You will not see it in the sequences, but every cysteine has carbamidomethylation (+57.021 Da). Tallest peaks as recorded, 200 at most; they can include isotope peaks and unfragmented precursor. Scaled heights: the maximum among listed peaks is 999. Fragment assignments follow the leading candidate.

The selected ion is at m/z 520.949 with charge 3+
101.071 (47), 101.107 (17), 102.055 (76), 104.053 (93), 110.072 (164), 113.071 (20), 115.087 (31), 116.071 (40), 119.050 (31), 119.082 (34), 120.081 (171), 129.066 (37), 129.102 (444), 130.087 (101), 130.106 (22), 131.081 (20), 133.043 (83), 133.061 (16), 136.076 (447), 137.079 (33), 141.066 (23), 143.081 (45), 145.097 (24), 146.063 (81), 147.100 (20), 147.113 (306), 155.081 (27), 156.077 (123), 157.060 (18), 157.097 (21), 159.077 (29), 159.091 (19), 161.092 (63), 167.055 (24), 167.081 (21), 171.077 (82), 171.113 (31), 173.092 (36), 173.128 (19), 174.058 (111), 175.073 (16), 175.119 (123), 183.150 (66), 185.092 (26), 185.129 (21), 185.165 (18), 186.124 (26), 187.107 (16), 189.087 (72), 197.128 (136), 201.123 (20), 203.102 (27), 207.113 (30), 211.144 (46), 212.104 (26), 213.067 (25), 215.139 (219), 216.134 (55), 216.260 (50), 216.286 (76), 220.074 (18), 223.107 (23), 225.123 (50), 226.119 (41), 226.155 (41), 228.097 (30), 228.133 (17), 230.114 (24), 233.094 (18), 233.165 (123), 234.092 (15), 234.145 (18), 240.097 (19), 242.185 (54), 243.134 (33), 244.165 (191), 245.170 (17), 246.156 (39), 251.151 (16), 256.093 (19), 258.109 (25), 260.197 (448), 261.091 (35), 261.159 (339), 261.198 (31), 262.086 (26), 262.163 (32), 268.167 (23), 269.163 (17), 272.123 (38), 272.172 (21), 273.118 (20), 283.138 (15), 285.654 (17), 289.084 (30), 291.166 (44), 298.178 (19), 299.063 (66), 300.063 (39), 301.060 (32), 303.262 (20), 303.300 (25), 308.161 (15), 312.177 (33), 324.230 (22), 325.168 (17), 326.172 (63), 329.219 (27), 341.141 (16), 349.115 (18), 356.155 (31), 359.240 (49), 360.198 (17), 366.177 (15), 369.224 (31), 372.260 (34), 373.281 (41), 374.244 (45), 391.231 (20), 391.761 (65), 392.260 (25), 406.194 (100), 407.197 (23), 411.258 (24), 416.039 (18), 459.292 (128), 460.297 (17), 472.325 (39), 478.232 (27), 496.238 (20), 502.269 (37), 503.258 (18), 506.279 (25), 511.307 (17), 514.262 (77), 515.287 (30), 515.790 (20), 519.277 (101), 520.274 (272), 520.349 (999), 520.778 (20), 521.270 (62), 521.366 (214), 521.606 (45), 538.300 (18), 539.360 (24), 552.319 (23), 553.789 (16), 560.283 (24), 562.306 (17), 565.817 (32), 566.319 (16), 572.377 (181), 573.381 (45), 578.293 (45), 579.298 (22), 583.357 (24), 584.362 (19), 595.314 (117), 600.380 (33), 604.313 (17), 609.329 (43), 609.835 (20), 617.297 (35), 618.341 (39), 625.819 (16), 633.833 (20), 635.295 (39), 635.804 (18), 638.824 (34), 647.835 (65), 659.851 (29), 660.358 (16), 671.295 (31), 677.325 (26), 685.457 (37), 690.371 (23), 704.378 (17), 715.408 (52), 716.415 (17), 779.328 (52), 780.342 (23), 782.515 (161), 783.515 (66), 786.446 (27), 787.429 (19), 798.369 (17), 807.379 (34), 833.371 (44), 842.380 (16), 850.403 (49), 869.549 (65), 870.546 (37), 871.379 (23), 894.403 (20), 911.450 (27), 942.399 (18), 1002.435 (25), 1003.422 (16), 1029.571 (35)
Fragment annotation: 147.11 -> y1 +K; 244.17 -> y2 +P; 372.26 -> y3 +K; 459.29 -> y4 +S; 572.38 -> y5 +I; 685.46 -> y6 +I; 782.52 -> y7 +P; 391.76 -> y7^2; 869.55 -> y8 +S; 1029.57 -> y9 +C; 515.29 -> y9^2; 565.82 -> y10^2 +T; 609.33 -> y11^2 +S; 659.85 -> y12^2 +T; 243.13 -> b2 +EL; 779.33 -> b7; 129.10 -> y1-18; 130.09 -> y1-17; 226.16 -> y2-18; 506.28 -> y9-18^2; 225.12 -> b2-18; 326.17 -> b3-18; 102.06 -> a1; 215.14 -> a2; 298.18 -> int. SPI; 324.23 -> int. PII; 329.22 -> int. ISK; 349.12 -> int. STC; 411.26 -> int. SPII; 101.11 -> Imm-K; 133.04 -> Imm-C(cam); 130.11 -> y1-18+i; 245.17 -> y2+i; 392.26 -> y7^2+i; 460.30 -> y4+i; 515.79 -> y9^2+i; 566.32 -> y10^2+i; 573.38 -> y5+i; 609.84 -> y11^2+i; 660.36 -> y12^2+i; 783.52 -> y7+i; 870.55 -> y8+i
Candidate: ELTSTCSPIISKPK - secure, 99%
Calculated monoisotopic mass: 1559.8229 Da; Share of listed intensity explained: 26%; Measured neutral mass: 1559.825 Da

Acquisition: Derived from Homo sapiens. Sample conditions: material: brain tissue; clinical group: idiopathic Parkinson's disease. The digesting enzyme was trypsin. Fragmentation: HCD; instrument: Q Exactive HF.